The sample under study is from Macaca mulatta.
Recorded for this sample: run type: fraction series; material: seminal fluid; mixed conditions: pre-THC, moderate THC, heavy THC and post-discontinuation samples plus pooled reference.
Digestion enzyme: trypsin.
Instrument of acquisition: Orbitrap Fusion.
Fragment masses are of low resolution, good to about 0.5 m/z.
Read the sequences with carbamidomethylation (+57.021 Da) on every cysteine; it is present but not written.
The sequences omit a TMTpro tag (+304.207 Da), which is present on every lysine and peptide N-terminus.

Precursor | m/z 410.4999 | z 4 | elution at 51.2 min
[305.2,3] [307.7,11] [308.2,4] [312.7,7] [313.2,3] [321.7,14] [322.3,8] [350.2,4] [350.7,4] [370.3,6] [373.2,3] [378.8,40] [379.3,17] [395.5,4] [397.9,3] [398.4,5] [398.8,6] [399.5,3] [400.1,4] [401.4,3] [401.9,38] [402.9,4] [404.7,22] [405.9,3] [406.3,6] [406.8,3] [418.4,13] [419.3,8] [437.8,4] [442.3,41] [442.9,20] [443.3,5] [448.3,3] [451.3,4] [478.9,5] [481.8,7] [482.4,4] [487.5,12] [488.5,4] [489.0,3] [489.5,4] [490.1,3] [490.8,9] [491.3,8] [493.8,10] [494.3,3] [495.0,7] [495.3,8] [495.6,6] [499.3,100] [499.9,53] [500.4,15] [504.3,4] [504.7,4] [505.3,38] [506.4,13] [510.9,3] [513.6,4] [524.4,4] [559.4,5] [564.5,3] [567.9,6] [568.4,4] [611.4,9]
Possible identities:
1. LSHNAIASLRPR | 0.99
Molecular formula: C65[13C]7H124N22[15N]2O19
Calculated mass: 1637.9650 Da
Share of listed intensity explained: 38%
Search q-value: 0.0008
Protein: Insulin-like growth factor-binding protein complex acid labile subunit (IGFALS, F6Y7Q4)
Position in protein: 295-306
Protein's organism: Macaca mulatta
Measured neutral mass: 1637.970 Da
Order not shown by the fragments: A5-R12
What each peak is:
[305.2,3][?] [307.7,11][?] [308.2,4][?] [312.7,7][?] [313.2,3][?] [321.7,14][b3++] [322.3,8][?] [350.2,4][?] [350.7,4][?] [370.3,6][?] [373.2,3][?] [378.8,40][b4++] [379.3,17][?] [395.5,4][?] [397.9,3][?] [398.4,5][?] [398.8,6][?] [399.5,3][?] [400.1,4][?] [401.4,3][?] [401.9,38][?] [402.9,4][?] [404.7,22][?] [405.9,3][?] [406.3,6][?] [406.8,3][?] [418.4,13][b1] [419.3,8][?] [437.8,4][?] [442.3,41][y8++] [442.9,20][?] [443.3,5][?] [448.3,3][?] [451.3,4][?] [478.9,5][?] [481.8,7][?] [482.4,4][?] [487.5,12][?] [488.5,4][?] [489.0,3][?] [489.5,4][?] [490.1,3][?] [490.8,9][?] [491.3,8][?] [493.8,10][?] [494.3,3][?] [495.0,7][?] [495.3,8][?] [495.6,6][?] [499.3,100][y9++] [499.9,53][?] [500.4,15][?] [504.3,4][?] [504.7,4][?] [505.3,38][b2] [506.4,13][?] [510.9,3][?] [513.6,4][?] [524.4,4][?] [559.4,5][?] [564.5,3][?] [567.9,6][?] [568.4,4][?] [611.4,9][y11++ or y5-NH3]